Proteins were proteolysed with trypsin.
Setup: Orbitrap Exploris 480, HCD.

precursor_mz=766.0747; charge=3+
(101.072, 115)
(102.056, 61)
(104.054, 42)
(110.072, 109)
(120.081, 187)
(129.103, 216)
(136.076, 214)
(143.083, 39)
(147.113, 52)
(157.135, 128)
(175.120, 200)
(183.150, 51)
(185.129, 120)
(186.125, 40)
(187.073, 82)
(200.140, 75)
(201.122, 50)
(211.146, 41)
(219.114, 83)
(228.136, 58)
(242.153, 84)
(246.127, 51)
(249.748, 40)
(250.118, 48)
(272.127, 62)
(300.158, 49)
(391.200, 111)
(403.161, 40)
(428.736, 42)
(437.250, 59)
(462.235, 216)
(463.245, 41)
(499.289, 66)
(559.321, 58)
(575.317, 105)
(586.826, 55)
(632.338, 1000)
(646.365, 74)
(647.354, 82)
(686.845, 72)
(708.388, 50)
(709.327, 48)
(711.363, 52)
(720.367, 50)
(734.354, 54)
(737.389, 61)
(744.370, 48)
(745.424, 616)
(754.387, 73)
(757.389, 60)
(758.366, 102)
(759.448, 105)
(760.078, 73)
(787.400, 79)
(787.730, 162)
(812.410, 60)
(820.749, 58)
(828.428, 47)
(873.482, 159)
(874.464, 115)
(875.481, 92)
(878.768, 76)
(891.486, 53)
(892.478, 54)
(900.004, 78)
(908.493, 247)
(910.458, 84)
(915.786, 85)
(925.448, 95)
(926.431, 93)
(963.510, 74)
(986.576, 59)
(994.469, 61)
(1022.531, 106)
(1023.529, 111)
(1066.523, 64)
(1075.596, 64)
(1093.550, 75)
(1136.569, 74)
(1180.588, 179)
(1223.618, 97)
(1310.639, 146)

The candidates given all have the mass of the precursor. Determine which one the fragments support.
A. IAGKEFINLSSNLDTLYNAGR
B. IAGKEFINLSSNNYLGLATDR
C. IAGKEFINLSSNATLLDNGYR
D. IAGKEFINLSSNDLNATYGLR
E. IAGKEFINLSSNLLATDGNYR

Which one? B, IAGKEFINLSSNNYLGLATDR.

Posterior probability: 0.99
What each peak is: 102.056 imm(E), 120.081 imm(F), 136.076 imm(Y), 157.135 a2+, 175.120 y1+, 185.129 b2+, 186.125 int GK, 200.140 int IN-CO, 228.136 int IN, 242.153 b3+, 391.200 y3+, 403.161 int SSNN, 428.736 b8-NH3++, 437.250 b8++, 462.235 y4+, 499.289 b5+, 575.317 y5+, 632.338 y6+, 646.365 b6+, 745.424 y7+, 759.448 b7+, 760.078 p-H2O+++, 873.482 b8+, 908.493 y8+, 986.576 b9+, 1022.531 y9+, 1023.529 y9+ 13C, 1136.569 y10+, 1223.618 y11+, 1310.639 y12+